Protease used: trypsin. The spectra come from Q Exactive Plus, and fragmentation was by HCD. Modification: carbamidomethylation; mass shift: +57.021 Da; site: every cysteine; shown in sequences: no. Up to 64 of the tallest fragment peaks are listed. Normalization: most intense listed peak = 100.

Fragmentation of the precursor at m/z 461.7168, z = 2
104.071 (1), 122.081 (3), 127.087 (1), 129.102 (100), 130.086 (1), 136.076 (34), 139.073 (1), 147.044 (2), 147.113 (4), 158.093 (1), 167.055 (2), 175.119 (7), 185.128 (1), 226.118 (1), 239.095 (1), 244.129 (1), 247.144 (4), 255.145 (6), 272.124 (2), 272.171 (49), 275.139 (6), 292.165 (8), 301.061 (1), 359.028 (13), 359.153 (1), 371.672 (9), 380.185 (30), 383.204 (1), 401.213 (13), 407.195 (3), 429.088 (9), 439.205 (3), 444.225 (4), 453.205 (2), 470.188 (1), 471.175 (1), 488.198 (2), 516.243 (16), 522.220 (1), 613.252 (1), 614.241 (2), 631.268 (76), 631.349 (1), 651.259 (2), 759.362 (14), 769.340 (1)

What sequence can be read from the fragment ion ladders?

At charge 2+, a precursor m/z of 461.7168 gives a neutral mass of 921.419 Da.

The y-ion series, read from the C-terminus, with a start of 19.018 (water plus a proton):
y1 175.119: +156.101 = R
y2 272.171: +97.052 = P
y3 401.213: +129.042 = E
y4 516.243: +115.030 = D
y5 631.268: +115.025 = D
y6 759.362: +128.094 = K
Gap from the last y ion to MH+: 163.06 = Y

b-ion series, N-terminus onward, starting at 1.007 (a proton):
b2 292.165: +291.158 = a gap (could be K + Y, in either order)
b3 407.195: +115.030 = D
b4 522.220: +115.025 = D
b5 651.259: +129.039 = E
Gap between the last b ion and the whole peptide (MH+, less water): 253.16 = a gap (could be P + R, in either order)

YKDDEPR matches; calculated mass 921.419 Da.

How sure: confident, 99%
Marked peaks: {"136.076": "immonium Y", "158.093": "y1-NH3+", "175.119": "y1+", "244.129": "KD internal", "255.145": "y2-NH3+", "272.171": "y2+", "275.139": "b2-NH3+", "292.165": "b2+", "359.153": "KDD internal", "371.672": "y6-NH3++", "380.185": "y6++", "383.204": "y3-H2O+", "401.213": "y3+", "407.195": "b3+", "453.205": "prec-NH3++", "488.198": "KDDE internal", "516.243": "y4+", "522.220": "b4+", "613.252": "y5-H2O+", "614.241": "y5-NH3+", "631.268": "y5+", "651.259": "b5+", "759.362": "y6+"}